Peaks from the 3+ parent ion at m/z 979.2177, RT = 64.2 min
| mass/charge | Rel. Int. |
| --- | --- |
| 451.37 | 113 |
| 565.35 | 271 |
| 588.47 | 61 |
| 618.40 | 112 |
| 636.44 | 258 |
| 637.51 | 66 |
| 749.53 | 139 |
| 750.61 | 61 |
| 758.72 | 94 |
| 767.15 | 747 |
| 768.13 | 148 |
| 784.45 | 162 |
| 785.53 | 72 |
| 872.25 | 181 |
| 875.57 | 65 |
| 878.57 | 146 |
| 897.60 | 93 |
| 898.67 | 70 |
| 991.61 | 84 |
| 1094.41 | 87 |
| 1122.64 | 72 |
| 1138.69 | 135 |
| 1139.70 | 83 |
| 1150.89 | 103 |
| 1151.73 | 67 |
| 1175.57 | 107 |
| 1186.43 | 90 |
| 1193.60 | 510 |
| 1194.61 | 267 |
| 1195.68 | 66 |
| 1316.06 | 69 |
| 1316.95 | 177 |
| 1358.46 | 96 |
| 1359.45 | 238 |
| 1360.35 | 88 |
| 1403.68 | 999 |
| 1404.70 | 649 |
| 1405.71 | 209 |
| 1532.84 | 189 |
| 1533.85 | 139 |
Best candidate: [iTRAQ8plex]-SLIEQC[Carbamidomethyl]SAPLPPSIFLELANK[iTRAQ8plex]
Confidence in the match: 0.99
Modifications: an iTRAQ 8-plex tag on the N-terminus, carbamidomethylation on C6 and an iTRAQ 8-plex tag on K21 | Elemental formula: C119[13C]14H219N31[15N]2O38S | Theoretical neutral mass: 2934.6350 Da | Share of listed intensity explained: 77% | Backbone bonds with an ion: 12 of 20
Fragment ions: 451.37 y1, 565.35 y2, 618.40 b3, 636.44 y3, 637.51 y3 M+1, 749.53 y4, 750.61 y4 M+1, 767.15 y11^2, 872.25 y13^2, 875.57 b5, 878.57 y5, 991.61 y6, 1094.41 b17^2, 1122.64 b7, 1138.69 y7, 1139.70 y7 M+1, 1150.89 b18^2 or y18-18^2, 1175.57 b8-18, 1186.43 b19^2, 1193.60 b8, 1194.61 b8 M+1, 1403.68 b10, 1404.70 b10 M+1, 1532.84 y11, 1533.85 y11 M+1

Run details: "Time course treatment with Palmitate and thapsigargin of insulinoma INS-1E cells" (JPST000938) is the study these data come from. Species: Rattus rattus. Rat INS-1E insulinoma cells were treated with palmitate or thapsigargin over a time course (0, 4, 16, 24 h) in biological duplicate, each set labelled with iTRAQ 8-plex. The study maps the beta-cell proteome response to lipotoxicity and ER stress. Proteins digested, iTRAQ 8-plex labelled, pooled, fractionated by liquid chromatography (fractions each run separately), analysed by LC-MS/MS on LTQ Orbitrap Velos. The sample: material: INS-1E insulinoma cells; strain: INS-1E. Digestion protease: trypsin. Which instrument and fragmentation? LTQ Orbitrap Velos and CID. Fragment masses are of low resolution, good to about 0.5 m/z.